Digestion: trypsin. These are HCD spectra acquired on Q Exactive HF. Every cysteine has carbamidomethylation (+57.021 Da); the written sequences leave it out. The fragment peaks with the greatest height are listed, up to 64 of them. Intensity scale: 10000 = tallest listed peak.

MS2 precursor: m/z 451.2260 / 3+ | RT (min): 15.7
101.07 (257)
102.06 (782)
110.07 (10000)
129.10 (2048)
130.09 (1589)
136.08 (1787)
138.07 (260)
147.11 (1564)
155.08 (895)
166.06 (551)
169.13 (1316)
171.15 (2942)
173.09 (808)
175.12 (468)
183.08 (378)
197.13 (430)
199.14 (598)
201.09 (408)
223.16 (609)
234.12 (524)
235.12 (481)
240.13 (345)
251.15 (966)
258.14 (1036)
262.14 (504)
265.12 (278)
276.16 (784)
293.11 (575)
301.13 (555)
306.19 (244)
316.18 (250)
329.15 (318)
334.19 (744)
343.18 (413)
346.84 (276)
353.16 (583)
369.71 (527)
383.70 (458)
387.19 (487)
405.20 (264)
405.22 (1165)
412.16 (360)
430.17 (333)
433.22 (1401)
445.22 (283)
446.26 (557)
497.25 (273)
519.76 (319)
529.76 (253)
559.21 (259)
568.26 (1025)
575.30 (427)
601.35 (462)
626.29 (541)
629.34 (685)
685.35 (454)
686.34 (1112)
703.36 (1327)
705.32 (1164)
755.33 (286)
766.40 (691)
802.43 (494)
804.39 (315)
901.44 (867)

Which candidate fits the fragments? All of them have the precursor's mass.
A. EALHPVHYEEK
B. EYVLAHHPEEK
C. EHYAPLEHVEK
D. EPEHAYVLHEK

Option: A; peptide: EALHPVHYEEK. Compare the matched b and y ions: 10 for A, 4 for B, 3 for C and 2 for D.

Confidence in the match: 0.99
Fragment ions: y1 = 147.11, y2 = 276.16, y3 = 405.20, y4 = 568.26, y5 = 705.32, y5^2 = 353.16, y6 = 804.39, y7 = 901.44, y8^2 = 519.76, y8^3 = 346.84, b2 = 201.09, y1-H2O = 129.10, y1-NH3 = 130.09, y2-H2O = 258.14, y3-H2O = 387.19, b2-H2O = 183.08, b4-H2O = 433.22, b6-H2O = 629.34, b7-H2O = 766.40, b7-H2O^2 = 383.70, b9-H2O^2 = 529.76, a1 = 102.06, a2 = 173.09, p-H2O^3 = 445.22, int. PV-CO = 169.13, int. PV = 197.13, int. LH-CO = 223.16, int. HP = 235.12, int. LH = 251.15, int. YE-CO = 265.12, int. YE = 293.11, int. HY = 301.13, int. HPV = 334.19, int. HYE-H2O = 412.16, int. HYE = 430.17, int. PVHY = 497.25, int. HYEE = 559.21, int. PVHYE = 626.29, int. PVHYEE = 755.33, imm. H = 110.07, imm. Y = 136.08